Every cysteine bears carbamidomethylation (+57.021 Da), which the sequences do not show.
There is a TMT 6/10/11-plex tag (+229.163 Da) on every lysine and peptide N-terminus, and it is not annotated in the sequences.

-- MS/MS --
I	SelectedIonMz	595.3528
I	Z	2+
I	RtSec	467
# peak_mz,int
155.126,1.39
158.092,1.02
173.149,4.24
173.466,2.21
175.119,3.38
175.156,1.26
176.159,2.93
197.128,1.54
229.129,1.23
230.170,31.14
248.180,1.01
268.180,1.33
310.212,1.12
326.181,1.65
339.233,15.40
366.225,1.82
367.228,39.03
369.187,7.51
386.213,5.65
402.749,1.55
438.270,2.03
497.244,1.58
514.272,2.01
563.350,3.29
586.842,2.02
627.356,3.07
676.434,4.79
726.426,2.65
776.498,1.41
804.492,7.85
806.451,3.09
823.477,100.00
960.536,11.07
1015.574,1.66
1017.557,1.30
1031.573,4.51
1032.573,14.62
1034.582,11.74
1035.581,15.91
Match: HPVIQPGGR [99%]
Modified residues: only the fixed ones; Calculated monoisotopic mass: 1188.6930 Da; Precursor error: -1.7 ppm; Bond coverage: 6 of 8; From protein: Actin-related protein 3 (CTHT_0004610, G0RXX3); Neutral mass: 1188.691 Da
Fragment ions: {"y1-NH3+": 158.09, "y1+": 175.12, "internal PV": 197.13, "tag ion": 230.17, "internal PVI": 310.21, "a1+": 339.23, "b1+": 367.23, "y4-NH3+": 369.19, "y4+": 386.21, "b5++": 402.75, "internal PVIQ": 438.27, "y5-NH3+": 497.24, "y5+": 514.27, "b3+": 563.35, "precursor-NH3++": 586.84, "y6+": 627.36, "b4+": 676.43, "y7+": 726.43, "a5+": 776.50, "b5+": 804.49, "y8-NH3+": 806.45, "y8+": 823.48}

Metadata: The sample comes from Thermochaetoides thermophila. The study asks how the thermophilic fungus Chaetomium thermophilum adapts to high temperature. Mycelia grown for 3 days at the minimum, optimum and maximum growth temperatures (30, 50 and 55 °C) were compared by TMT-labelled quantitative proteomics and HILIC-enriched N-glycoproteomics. Digested with trypsin. The instrument was Q Exactive Plus, and the fragmentation method was HCD.